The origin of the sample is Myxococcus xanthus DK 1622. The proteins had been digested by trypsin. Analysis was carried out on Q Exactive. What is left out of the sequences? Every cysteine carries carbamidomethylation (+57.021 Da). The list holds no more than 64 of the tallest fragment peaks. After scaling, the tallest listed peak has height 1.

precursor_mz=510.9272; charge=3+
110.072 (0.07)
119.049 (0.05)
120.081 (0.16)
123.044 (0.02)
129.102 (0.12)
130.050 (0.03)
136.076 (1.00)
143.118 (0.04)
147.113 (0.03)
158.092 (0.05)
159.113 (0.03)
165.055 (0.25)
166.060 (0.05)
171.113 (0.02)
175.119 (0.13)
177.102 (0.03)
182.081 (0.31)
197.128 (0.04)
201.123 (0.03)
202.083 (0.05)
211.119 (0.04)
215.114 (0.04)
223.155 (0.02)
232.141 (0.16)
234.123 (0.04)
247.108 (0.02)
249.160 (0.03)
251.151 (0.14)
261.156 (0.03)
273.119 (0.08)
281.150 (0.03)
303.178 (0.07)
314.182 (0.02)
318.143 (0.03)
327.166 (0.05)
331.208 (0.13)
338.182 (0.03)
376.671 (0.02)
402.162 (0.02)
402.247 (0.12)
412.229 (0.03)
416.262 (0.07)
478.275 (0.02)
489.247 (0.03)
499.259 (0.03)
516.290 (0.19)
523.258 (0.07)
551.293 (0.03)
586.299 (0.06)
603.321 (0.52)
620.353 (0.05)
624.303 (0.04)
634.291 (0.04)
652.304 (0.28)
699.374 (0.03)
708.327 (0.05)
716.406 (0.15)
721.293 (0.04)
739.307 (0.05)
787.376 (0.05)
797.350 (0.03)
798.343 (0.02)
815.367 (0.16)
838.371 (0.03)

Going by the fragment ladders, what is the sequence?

The precursor has m/z 510.9272 and charge 3+, which gives a neutral mass of 1529.760 Da.

y ions: C-terminus first, starting mass water plus a proton (19.018):
y1 175.119: +156.101 = R
y2 232.141: +57.022 = G
y3 331.208: +99.067 = V
y4 402.247: +71.039 = A
y5 516.290: +114.043 = N
y6 603.321: +87.031 = S
y7 716.406: +113.085 = L/I
Delta (MH+ - last y): 814.36 = a stretch that the mass alone does not identify

b ladder (N-terminus first), start = proton (1.007):
b2 251.151: +250.144 = a gap that could be H + L/I
b3 338.182: +87.031 = S
b5 523.258: +185.076 = a gap that could be A + N, or G + Q
b6 652.304: +129.046 = E
b7 815.367: +163.063 = Y

These singly charged ions give only part of the sequence: (250.144 Da)S(185.076 Da)EYLSNAVGR. L stands for leucine or isoleucine, which have the same mass.

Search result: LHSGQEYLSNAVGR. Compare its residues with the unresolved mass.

LH weighs 250.143, for the gap of 250.144.
GQ weighs 185.080, for the gap of 185.076.
The whole peptide comes to 1529.759 Da, against 1529.760 measured.

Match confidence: 99%
What each peak is:
m/z 136.076: Imm-Y
m/z 603.321: y6
m/z 652.304: b6
m/z 516.290: y5
m/z 232.141: y2
m/z 815.367: b7
m/z 716.406: y7
m/z 251.151: b2
m/z 331.208: y3
m/z 175.119: y1
m/z 402.247: y4
m/z 273.119: internal SGQ
m/z 523.258: b5
m/z 110.072: Imm-H
m/z 586.299: y6-NH3
m/z 787.376: a7
m/z 202.083: internal SN
m/z 158.092: y1-NH3
m/z 634.291: b6-H2O
m/z 215.114: y2-NH3
m/z 143.118: internal AV-CO
m/z 318.143: b6-NH3(2+)
m/z 338.182: b3
m/z 699.374: y7-NH3
m/z 201.123: internal LS
m/z 499.259: y5-NH3
m/z 223.155: a2
m/z 314.182: y3-NH3
m/z 402.162: internal SGQE
m/z 798.343: b7-NH3
m/z 171.113: internal AV